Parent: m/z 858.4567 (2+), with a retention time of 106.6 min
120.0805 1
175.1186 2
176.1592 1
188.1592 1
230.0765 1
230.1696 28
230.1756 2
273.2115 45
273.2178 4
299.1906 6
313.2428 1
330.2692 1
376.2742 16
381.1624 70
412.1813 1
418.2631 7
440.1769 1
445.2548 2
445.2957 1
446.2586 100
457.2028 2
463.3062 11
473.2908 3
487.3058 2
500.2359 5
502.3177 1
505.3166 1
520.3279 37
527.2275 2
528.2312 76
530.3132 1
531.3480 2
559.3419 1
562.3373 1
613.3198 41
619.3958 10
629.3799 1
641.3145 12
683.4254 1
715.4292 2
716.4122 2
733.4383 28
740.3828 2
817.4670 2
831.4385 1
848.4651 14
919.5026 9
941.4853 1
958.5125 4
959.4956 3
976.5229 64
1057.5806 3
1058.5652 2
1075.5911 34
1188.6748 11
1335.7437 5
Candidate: [+229.1629]-C[+47.9847]FIVGADNVGSK[+229.1629]
Match confidence: very likely
Precursor mass error: +1.3 ppm
Intensity explained: 72%
Order not shown by the fragments: none
What each peak is: 528.23 [b2], 381.16 [b1], 976.52 [y8], 613.32 [a3], 520.33 [y3], 1075.59 [y9], 230.17 [intact tag], 733.44 [y5], 376.27 [y1], 848.47 [y6], 641.31 [b3], 1188.67 [y10], 463.31 [y2], 619.40 [y4], 919.50 [y7], 1335.74 [y11], 500.24 [a2], 958.51 [y8-H2O], 959.50 [y8-NH3], 1057.58 [y9-H2O], 1058.57 [y9-NH3], 716.41 [y5-NH3], 740.38 [b4], 715.43 [y5-H2O], 445.30 [y2-H2O], 831.44 [y6-NH3], 230.08 [int. DN], 502.32 [y3-H2O], 120.08 [immonium F]

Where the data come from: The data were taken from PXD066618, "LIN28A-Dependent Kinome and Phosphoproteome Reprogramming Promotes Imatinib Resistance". Taxon: Homo sapiens. SP3 cleanup, LysC/trypsin digestion, TMT-11plex labelling with pervanadate-treated pTyr booster channel; SH2-superbinder pTyr enrichment then Ti4+-IMAC pSer/pThr enrichment; high-pH reversed-phase fractionation; nanoLC C18 on a Q Exactive Plus in DDA mode. The proteins had been digested by trypsin. Spectra from Q Exactive Plus, fragmentation method HCD.